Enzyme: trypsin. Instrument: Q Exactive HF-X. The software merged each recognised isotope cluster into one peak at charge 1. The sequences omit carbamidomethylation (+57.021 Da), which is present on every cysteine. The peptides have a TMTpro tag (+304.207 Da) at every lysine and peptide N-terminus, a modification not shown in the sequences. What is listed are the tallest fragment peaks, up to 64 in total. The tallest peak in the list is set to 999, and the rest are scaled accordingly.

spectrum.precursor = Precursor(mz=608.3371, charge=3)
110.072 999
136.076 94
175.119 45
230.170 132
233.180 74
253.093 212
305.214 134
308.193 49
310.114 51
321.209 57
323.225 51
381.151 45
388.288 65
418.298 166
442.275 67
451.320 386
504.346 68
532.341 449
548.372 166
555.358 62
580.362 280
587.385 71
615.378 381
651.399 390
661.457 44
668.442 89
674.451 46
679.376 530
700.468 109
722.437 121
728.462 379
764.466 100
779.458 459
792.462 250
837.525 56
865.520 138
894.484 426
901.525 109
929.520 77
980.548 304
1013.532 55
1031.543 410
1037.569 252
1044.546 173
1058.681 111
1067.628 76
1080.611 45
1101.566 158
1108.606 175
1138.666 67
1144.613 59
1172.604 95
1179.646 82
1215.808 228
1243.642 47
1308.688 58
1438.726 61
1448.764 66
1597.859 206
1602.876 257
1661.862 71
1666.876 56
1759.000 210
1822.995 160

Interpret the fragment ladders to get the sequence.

The precursor m/z of 608.3371 at charge 3+ translates to a neutral mass of 1821.989 Da.

y ladder, read from the C-terminal end, beginning with water plus a proton (19.018):
y1 451.320: +432.302 = K(+304.21)
y2 580.362: +129.042 = E
y3 651.399: +71.037 = A
y4 722.437: +71.038 = A
y5 779.458: +57.021 = G
y6 894.484: +115.026 = D
y7 1031.543: +137.059 = H
Intact peptide (MH+) less the final y ion: 791.45 = a gap of unknown composition

With a proton (1.007) as the starting point, the b ladder from the N-terminus reads:
b1 418.298: +417.291 = L/I with the terminal +304.21
b2 532.341: +114.043 = N
b3 679.376: +147.035 = M(+15.99)
b4 792.462: +113.086 = L/I
b5 929.520: +137.058 = H
b6 1044.546: +115.026 = D
b7 1101.566: +57.020 = G
b8 1172.604: +71.038 = A
b9 1243.642: +71.038 = A
MH+ less water exceeds the last b ion by 561.34, corresponding to possibly E + K(+304.21) (order not shown)

Matched peptide: LNM(+15.99)IHDGAAEK. Calculated mass: 1821.990 Da. Telling L from I takes more than these masses.

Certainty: 99%
Ions assigned: [(451.320, "y1+"), (580.362, "y2+"), (651.399, "y3+"), (722.437, "y4+"), (779.458, "y5+"), (894.484, "y6+"), (1031.543, "y7+"), (418.298, "b1+"), (532.341, "b2+"), (679.376, "b3+"), (792.462, "b4+"), (929.520, "b5+"), (1044.546, "b6+"), (1101.566, "b7+"), (1172.604, "b8+"), (1243.642, "b9+"), (1013.532, "y7-H2O+"), (615.378, "b3-CH4SO+"), (728.462, "b4-CH4SO+"), (865.520, "b5-CH4SO+"), (980.548, "b6-CH4SO+"), (1037.569, "b7-CH4SO+"), (1108.606, "b8-CH4SO+"), (1179.646, "b9-CH4SO+"), (1308.688, "b10-CH4SO+"), (504.346, "a2+"), (764.466, "a4+"), (901.525, "a5+"), (1144.613, "a8+"), (1822.995, "parent+"), (253.093, "internal-HD"), (310.114, "internal-HDG"), (381.151, "internal-HDGA"), (110.072, "Imm-H"), (305.214, "cleaved tag")]